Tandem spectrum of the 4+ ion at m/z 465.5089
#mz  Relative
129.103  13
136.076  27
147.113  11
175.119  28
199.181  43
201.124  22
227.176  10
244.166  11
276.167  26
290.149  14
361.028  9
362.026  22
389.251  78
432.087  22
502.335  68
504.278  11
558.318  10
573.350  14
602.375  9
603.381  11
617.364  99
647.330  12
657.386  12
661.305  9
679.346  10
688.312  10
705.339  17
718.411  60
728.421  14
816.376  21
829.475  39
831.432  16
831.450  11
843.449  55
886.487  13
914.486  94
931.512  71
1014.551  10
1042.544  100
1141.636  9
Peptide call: LIGHHVADAQVTDILTR - near certain
Modifications: none; Chemical formula: C81H135N25O25; Error: +0.2 ppm; Bonds covered: 13 of 16; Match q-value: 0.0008; Precursor neutral mass: 1858.006 Da; Order not fixed by the main ion series: G3-H5
Fragment assignments: y1 (175.12), a2 (199.18), internal VT (201.12), b2 (227.18), y2 (276.17), y3 (389.25), y4 (502.34), b5 (558.32), y5 (617.36), b6 (657.39), b13^2+ (679.35), y6 (718.41), b7 (728.42), b8 (843.45), a9 (886.49), b9 (914.49), a10 (1014.55), b10 (1042.54)

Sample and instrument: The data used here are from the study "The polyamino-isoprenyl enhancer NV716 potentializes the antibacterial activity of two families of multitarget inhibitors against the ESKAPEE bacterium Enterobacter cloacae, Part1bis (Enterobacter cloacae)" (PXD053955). Sample origin: Enterobacter cloacae. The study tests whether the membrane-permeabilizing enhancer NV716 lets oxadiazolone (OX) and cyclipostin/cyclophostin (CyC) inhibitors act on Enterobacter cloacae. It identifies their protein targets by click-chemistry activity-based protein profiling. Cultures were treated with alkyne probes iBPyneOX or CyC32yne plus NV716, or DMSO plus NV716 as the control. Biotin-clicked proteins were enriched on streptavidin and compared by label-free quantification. Digestion was done with trypsin. MS used: Q Exactive Plus. These are deconvoluted peaks, so an ion of higher charge, the precursor included, can appear at its 1+ m/z.